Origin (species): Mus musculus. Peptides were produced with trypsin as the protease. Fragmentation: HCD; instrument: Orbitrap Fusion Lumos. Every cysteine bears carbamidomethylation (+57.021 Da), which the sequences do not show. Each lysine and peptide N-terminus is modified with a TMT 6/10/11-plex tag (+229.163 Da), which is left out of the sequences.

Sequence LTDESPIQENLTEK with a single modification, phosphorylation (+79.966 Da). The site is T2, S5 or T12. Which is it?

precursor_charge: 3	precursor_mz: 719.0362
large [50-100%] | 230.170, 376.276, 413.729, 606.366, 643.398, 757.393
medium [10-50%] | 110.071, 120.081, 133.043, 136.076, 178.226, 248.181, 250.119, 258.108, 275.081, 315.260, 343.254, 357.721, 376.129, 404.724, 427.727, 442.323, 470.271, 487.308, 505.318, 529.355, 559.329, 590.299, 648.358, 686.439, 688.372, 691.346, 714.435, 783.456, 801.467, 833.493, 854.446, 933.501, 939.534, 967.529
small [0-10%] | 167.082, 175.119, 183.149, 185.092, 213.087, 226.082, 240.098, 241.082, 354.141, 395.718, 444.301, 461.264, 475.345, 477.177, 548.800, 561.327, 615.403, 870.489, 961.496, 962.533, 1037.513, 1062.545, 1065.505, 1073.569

The modification must be on S5, not on T2, to fit b2 at 444.301, b3 at 559.329 and b4 at 688.372. Fits S5, not T12: y3 at 606.366, y5 at 833.493 and y6 at 962.533. Site: S5. Peptide: LTDES(ph)PIQENLTEK.

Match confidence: confident, 99%
Annotation: whole tag at 230.170; a1 at 315.260; b1 at 343.254; y1 at 376.276; b2 at 444.301; y2-H2O at 487.308; y2 at 505.318; b3 at 559.329; y3 at 606.366; b4 at 688.372; b5-H3PO4 at 757.393; y5 at 833.493; b6-H3PO4 at 854.446; y6 at 962.533; b7-H3PO4 at 967.529; a7 at 1037.513; b7 at 1065.505; y7-NH3 at 1073.569